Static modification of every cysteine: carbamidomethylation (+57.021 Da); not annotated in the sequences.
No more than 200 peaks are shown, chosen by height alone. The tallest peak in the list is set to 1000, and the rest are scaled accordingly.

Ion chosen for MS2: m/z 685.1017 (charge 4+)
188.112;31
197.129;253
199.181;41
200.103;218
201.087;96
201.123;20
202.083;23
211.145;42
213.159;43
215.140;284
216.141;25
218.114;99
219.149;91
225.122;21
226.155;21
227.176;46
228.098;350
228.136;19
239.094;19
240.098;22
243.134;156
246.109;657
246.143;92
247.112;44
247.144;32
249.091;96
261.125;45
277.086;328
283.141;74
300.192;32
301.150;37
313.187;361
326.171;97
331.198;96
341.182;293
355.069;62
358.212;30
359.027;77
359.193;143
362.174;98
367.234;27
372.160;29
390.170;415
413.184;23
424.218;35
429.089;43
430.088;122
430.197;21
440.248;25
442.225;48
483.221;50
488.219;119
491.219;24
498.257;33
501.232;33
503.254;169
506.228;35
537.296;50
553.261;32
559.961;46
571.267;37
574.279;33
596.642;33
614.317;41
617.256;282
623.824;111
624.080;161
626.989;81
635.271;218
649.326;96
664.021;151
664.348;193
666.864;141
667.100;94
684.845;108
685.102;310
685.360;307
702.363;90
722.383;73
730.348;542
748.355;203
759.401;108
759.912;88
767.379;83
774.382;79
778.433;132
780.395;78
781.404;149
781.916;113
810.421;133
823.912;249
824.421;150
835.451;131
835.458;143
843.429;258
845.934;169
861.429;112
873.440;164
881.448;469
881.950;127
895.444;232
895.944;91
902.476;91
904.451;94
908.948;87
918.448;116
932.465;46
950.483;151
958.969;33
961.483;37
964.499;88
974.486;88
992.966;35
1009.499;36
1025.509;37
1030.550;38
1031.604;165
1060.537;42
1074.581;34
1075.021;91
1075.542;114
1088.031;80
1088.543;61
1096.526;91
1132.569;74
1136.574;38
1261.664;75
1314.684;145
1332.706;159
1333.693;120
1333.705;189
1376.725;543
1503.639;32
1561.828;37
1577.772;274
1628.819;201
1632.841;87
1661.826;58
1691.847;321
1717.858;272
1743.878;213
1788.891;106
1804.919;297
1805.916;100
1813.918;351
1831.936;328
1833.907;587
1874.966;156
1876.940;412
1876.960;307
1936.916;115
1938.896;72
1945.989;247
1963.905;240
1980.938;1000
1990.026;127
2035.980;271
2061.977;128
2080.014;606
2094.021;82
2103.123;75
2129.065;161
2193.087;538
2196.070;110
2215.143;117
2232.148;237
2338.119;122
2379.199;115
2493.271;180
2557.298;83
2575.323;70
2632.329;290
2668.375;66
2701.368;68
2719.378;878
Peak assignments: 218.114 (a3), 228.098 (b3-18), 246.109 (b3), 247.112 (b3 isotope), 300.192 (y3), 301.150 (int. DGK), 331.198 (a4), 341.182 (b4-18), 358.212 (int. PLF), 359.193 (b4), 362.174 (int. TIM[Oxidation]), 372.160 (int. IM[Oxidation]E-18), 390.170 (int. IM[Oxidation]E), 442.225 (b5-64), 488.219 (b5-18), 503.254 (int. IM[Oxidation]EL), 506.228 (b5), 571.267 (b6-64), 617.256 (b6-18), 623.824 (y23(4+)), 624.080 (y23(4+) isotope), 635.271 (b6), 685.102 (prec(4+)), 730.348 (b7-18), 748.355 (b7), 843.429 (b8-18), 861.429 (b8), 932.465 (b9), 1088.031 (b21-17(2+)), 1088.543 (b21-17(2+) isotope), 1096.526 (b21(2+)), 1261.664 (y12-18), 1376.725 (y13), 1561.828 (y15), 1743.878 (b17), 1788.891 (y17-17), 1876.960 (y18), 1963.905 (b19-18), 1990.026 (y19), 2061.977 (b20-17), 2103.123 (y20), 2215.143 (y21-17), 2232.148 (y21), 2379.199 (y22), 2575.323 (y24-18), 2632.329 (y25-18)
Best hit: SGTIM[Oxidation]ELLAEDGKPVSVDTPLFVIAP plus a sodium ion in place of a proton (+21.982 Da), site not determined
Conf.: 0.40
Also possible: none of these - 0.60
Neutral mass: 2736.378 Da

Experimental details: Sample origin: Arabidopsis thaliana. Conditions of this sample: strain: Col-0; material: root; treatment: biotin 150 µM, 1 h; extract: streptavidin pull-down of biotinylated proteins. Proteins were proteolysed with trypsin. The instrument in this experiment was Q Exactive HF. Processing: isotope clusters collapsed and converted to charge 1; other peaks left as measured.